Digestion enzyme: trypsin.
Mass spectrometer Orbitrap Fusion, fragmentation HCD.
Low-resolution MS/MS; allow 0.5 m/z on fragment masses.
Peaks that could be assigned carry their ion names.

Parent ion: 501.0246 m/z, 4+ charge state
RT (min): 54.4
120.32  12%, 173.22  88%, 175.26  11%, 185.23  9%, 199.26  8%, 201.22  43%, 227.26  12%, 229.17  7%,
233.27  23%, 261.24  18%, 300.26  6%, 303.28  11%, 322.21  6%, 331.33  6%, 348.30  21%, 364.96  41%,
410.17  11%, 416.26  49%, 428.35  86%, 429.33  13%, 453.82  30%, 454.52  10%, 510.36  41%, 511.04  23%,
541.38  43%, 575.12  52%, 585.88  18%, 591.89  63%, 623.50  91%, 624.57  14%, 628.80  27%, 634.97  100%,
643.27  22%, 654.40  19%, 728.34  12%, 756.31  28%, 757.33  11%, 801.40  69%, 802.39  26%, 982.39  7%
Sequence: unassigned